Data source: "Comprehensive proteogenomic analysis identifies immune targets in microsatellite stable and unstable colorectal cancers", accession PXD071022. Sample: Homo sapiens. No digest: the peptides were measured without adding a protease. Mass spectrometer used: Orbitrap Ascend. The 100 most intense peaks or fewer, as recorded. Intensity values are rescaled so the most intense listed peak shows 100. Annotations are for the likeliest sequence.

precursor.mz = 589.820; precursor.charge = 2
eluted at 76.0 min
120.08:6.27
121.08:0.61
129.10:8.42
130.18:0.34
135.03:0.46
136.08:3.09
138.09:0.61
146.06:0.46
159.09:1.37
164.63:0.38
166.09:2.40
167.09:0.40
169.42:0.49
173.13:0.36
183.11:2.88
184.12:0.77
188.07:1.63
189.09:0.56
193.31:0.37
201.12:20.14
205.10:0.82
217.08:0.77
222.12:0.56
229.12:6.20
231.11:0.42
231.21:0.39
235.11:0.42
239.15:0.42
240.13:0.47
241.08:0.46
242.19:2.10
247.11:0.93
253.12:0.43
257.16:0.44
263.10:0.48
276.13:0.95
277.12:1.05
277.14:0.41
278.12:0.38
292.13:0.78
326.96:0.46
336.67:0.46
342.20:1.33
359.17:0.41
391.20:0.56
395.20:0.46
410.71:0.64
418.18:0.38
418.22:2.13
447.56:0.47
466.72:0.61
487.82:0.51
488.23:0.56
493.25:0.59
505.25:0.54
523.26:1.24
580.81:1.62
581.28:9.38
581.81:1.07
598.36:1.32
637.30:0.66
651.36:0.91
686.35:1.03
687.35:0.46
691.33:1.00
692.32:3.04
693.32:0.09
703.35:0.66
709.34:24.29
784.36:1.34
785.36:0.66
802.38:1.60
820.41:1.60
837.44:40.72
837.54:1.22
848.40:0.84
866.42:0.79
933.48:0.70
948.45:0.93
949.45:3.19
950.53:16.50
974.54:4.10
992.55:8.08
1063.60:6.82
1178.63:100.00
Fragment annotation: 1178.63 parent, 837.44 y6, 709.34 y5, 201.12 a2, 581.28 y4, 1063.60 y8, 229.12 b2, 974.54 b8, 136.08 Imm-Y, 692.32 y5-NH3, 418.22 y3, 242.19 IK internal, 820.41 y6-NH3, 159.09 Imm-W, 342.20 b3, 598.36 b5, 205.10 y1, 292.13 QY internal, 410.71 y6-NH3²⁺, 505.25 QYGR internal, 257.16 KQ internal, 693.32 y5-NH3+i
Potential peptides: {"DLIKQYGRW": "confident, 99%"}
Modifications: none; Molecular formula: C55H83N15O14; Calculated mass: 1177.6244 Da; Intensity explained: 73%; Bond coverage: 7 of 8; From protein: Inactive hydroxysteroid dehydrogenase-like protein 1 (HSDL1, Q3SXM5); Organism: Homo sapiens; Order taken from the database: G7-R8